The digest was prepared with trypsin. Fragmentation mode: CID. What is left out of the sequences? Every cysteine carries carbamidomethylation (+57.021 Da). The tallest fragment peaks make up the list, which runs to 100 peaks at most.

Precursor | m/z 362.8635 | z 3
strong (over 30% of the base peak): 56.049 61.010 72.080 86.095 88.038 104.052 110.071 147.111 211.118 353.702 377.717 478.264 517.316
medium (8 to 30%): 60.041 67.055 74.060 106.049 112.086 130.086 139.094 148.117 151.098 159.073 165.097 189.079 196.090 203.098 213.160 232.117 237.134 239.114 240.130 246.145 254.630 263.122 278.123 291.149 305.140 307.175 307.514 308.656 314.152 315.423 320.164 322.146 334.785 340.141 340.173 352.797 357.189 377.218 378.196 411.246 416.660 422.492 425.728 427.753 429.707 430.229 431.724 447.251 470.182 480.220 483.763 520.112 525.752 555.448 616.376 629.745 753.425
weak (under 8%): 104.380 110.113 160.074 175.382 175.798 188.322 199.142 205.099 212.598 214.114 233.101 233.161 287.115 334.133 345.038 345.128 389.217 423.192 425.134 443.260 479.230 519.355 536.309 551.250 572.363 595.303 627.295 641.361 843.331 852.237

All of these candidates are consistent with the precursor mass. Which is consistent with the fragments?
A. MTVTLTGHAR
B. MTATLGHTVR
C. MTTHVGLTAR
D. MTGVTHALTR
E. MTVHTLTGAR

Candidate C, MTTHVGLTAR. How many b and y ions match? 2 for A, 2 for B, 8 for C, 4 for D and 3 for E.

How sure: very strong, 99%
Peak labels: 517.32 -> y5; 616.38 -> y6 +V; 753.43 -> y7 +H; 377.22 -> y7 2+; 427.75 -> y8 2+ +T; 478.26 -> y9 2+ +T; 627.30 -> b6; 314.15 -> b6 2+; 443.26 -> y4-NH3; 305.14 -> b6-H2O 2+; 205.10 -> a2; 357.19 -> precursor-NH3 3+; 72.08 -> imm. V; 74.06 -> imm. T; 86.10 -> imm. L/I; 104.05 -> imm. M; 110.07 -> imm. H; 112.09 -> imm. R-NH3